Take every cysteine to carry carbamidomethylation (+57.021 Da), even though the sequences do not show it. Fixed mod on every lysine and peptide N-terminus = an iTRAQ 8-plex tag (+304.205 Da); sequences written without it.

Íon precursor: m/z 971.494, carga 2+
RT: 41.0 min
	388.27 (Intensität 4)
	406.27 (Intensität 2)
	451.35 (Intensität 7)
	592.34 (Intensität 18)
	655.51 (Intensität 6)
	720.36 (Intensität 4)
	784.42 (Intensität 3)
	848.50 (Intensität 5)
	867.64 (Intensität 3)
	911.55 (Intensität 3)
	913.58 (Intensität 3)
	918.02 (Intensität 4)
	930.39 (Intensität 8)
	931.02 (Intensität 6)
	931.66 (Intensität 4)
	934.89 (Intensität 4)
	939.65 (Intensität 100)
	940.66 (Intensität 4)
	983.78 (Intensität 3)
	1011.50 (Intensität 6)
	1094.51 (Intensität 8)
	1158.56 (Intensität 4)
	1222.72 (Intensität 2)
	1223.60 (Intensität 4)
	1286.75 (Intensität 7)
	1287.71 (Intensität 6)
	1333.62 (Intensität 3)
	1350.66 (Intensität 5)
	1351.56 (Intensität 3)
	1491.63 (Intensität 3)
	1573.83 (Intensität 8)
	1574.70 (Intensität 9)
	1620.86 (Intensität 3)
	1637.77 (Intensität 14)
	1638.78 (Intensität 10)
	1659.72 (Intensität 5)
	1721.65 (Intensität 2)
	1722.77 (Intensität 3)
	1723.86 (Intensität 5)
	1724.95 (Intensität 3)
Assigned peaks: b3 at 592.34 | y6 at 1094.51 | y1 at 451.35 | y3 at 655.51 | b6 at 1011.50 | b5 at 848.50 | y8 at 1350.66 | b7 at 1158.56 | b4 at 720.36 | b10 at 1491.63 | y4 at 784.42 | y5-H2O at 913.58 | y8 13C at 1351.56 | y8-NH3 at 1333.62 | b1 at 406.27 | y7 at 1222.72
Sequence: TADQQYM[Oxidation]EGFK
Posterior probability: 99%
Also possible: none
Mods: oxidation on M7 | Explained intensity: 27% | Bonds covered: 8 of 10 | Measured neutral mass: 1940.973 Da | Order taken from the database: A2-D3, G9-F10

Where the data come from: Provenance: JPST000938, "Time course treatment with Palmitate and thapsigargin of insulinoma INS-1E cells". Taxon: Rattus rattus. The sample: material: INS-1E insulinoma cells; strain: INS-1E. Protein cleavage by trypsin. Fragmentation: CID; instrument: LTQ Orbitrap Velos. The fragment scans are low resolution (about ±0.5 m/z).